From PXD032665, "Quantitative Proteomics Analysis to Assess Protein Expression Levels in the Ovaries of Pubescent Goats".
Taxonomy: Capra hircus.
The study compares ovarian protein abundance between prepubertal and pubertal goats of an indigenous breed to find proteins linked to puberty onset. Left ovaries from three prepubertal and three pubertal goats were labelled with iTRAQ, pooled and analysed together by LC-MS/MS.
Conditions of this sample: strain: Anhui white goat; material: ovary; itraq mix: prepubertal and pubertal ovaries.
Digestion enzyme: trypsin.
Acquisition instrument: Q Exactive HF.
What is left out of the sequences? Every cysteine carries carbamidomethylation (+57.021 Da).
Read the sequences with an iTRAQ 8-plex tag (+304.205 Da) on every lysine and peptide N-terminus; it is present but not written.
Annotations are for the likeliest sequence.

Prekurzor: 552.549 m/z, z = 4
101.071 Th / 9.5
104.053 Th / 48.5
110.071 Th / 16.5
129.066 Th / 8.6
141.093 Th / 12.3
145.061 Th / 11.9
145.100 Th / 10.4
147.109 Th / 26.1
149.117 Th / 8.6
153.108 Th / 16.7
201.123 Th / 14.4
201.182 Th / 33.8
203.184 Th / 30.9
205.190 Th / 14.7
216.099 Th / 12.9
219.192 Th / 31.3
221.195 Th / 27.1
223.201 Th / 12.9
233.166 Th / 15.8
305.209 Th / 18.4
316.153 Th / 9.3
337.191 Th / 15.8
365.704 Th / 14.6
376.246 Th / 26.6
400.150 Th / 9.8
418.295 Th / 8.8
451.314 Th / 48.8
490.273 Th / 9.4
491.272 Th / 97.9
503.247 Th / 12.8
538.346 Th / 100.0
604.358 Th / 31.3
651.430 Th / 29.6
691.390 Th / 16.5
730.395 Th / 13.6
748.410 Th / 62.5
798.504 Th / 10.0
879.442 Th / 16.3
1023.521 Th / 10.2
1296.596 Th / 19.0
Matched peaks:
* 101.071 = int. GA-CO
* 104.053 = Imm-M
* 129.066 = int. GA
* 145.061 = int. SG
* 201.123 = int. LS
* 216.099 = int. SGA
* 305.209 = intact tag
* 376.246 = b1
* 451.314 = y1
* 491.272 = b2
* 538.346 = y2
* 604.358 = b3
* 651.430 = y3
* 691.390 = b4
* 730.395 = y11++
* 748.410 = b5
* 798.504 = y4
* 879.442 = b6
* 1296.596 = b11
Putative IDs:
#1 ADLSGMSGASDLFISK (99%)
Modified residues: only the fixed ones
Molecular formula: C82[13C]14H159N23[15N]2O31S
Monoisotopic mass: 2206.1765 Da
Matched intensity: 63%
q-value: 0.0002